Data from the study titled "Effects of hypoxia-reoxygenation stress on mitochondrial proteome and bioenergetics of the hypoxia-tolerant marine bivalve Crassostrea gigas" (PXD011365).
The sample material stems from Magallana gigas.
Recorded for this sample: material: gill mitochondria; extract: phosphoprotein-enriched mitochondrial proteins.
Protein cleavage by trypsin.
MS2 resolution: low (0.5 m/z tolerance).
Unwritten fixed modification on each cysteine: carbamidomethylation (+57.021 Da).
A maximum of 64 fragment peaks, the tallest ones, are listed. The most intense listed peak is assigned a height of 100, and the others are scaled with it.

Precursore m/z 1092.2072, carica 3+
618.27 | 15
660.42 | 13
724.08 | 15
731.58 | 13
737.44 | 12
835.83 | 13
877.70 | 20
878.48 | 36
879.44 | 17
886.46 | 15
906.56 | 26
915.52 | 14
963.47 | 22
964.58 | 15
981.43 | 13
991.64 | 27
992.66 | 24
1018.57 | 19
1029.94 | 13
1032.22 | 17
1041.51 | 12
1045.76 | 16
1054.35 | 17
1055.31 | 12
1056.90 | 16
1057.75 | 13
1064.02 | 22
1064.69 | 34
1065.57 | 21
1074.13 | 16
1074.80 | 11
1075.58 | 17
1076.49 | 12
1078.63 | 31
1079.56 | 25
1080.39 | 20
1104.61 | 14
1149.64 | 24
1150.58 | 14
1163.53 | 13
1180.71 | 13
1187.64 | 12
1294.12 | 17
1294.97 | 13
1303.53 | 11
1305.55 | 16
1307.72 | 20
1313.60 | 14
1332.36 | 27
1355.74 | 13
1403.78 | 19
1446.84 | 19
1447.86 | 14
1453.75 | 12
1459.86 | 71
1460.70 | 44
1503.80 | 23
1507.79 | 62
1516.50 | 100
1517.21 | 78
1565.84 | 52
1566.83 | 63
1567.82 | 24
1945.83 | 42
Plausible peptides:
1. NLNSHLEM[Oxidation]QETPFLTGPSLAYADCVLLPK (90%)
Calculated monoisotopic mass: 3273.6050 Da | Precursor mass error: -1.6 ppm | Share of listed intensity explained: 32% | Cleavages seen: 11 of 28 | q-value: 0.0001 | Source protein: Chloride intracellular channel exc-4 (CGI_10017823, K1R973) | Residues: 164-192 | Residues the ladder does not order: N1-E10, P12-L14, S18-L19, A22-L26, P28-K29
Fragment matches:
  915.52 y8
  1078.63 y9
  1149.64 y10
  1446.84 y13
  724.08 y13^2+
  1503.80 y14
  981.43 y18^2+
  1032.22 y19^2+
  1313.60 b11
  835.83 b14^2+
  886.46 b15^2+
  963.47 b17^2+
  1180.71 b21^2+
  1459.86 b26^2+
  1516.50 b27^2+
  1054.35 y28^3+ or b19-H2O^2+
  1079.56 y9 isotope
  1150.58 y10 isotope
  1447.86 y13 isotope